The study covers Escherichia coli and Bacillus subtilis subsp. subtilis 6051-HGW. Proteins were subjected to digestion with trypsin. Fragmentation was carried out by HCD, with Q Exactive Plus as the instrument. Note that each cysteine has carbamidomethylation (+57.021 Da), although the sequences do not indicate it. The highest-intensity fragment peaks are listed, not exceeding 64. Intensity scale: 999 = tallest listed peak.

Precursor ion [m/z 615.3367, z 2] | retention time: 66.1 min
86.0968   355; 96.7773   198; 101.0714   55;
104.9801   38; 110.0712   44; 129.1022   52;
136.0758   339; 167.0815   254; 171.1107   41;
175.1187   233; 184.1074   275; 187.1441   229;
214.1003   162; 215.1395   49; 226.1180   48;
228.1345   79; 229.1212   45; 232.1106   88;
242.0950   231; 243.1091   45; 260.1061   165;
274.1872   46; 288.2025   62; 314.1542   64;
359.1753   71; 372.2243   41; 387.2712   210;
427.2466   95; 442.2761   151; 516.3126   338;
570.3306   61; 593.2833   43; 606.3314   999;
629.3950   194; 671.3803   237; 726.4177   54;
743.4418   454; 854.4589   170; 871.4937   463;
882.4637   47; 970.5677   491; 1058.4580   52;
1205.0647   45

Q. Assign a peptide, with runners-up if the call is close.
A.
- QMVQNIEVIR: 99%

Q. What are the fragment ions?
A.
| m/z | ion |
|---|---|
| 86.0968 | immonium L/I |
| 101.0714 | a1 |
| 175.1187 | y1 |
| 228.1345 | int. VQ |
| 232.1106 | a2 |
| 242.0950 | b2-18 |
| 243.1091 | int. QN |
| 260.1061 | b2 |
| 288.2025 | y2 |
| 359.1753 | b3 |
| 372.2243 | y6(2+) |
| 387.2712 | y3 |
| 427.2466 | y7-18(2+) |
| 516.3126 | y4 |
| 606.3314 | parent-18(2+) |
| 629.3950 | y5 |
| 726.4177 | y6-17 |
| 743.4418 | y6 |
| 871.4937 | y7 |
| 970.5677 | y8 |

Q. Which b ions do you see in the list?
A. b2 and b3.

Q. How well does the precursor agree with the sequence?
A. Referenced to the computed m/z of 615.3372, the error is -0.8 ppm.

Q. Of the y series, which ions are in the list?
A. y1, y2, y3, y4, y5, y6, y7 and y8.